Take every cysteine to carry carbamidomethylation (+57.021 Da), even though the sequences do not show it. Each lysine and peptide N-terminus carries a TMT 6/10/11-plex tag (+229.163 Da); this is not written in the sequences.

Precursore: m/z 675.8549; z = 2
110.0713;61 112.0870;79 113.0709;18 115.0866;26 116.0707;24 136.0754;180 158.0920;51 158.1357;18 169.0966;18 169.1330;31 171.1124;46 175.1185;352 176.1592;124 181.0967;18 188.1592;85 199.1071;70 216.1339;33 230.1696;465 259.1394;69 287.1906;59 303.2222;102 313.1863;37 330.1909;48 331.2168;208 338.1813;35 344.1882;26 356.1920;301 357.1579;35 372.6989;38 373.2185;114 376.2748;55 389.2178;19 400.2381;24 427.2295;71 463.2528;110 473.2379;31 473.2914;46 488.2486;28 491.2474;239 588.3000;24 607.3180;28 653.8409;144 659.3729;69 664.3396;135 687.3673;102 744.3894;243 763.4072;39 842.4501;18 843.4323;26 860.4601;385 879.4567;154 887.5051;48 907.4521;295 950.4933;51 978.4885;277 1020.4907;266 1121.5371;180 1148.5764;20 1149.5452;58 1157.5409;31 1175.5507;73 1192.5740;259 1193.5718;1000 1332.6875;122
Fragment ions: 175.1185 is y1, 373.2185 is y3, 607.3180 is y5, 664.3396 is y6, 763.4072 is y7, 860.4601 is y8, 1020.4907 is y9, 331.2168 is b1, 491.2474 is b2, 588.3000 is b3, 687.3673 is b4, 744.3894 is b5, 907.4521 is b6, 978.4885 is b7, 158.0920 is y1-NH3, 259.1394 is y2-NH3, 356.1920 is y3-NH3, 427.2295 is y4-NH3, 842.4501 is y8-H2O, 843.4323 is y8-NH3, 473.2379 is b2-H2O, 303.2222 is a1, 463.2528 is a2, 659.3729 is a4, 879.4567 is a6, 950.4933 is a7, 169.0966 is internal AP, 171.1124 is internal PT-CO, 181.0967 is internal PT-H2O, 199.1071 is internal PT, 357.1579 is internal CPV, 488.2486 is internal PVGYA, 112.0870 is immonium R-NH3, 136.0754 is immonium Y, 230.1696 is intact tag
Possible identities:
- TCPVGYAPTR (near certain, 99%)
Mods: only the fixed ones | Cleavages seen: 8 of 9 | Observed mass: 1349.695 Da | Peptide ends: one end was not made by the enzyme

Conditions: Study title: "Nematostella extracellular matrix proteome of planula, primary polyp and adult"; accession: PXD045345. Sampled organism(s): Nematostella vectensis. Experimental condition: material: decellularized mesoglea (extracellular matrix). The proteins underwent trypsin digestion. The instrument in this experiment was Q Exactive.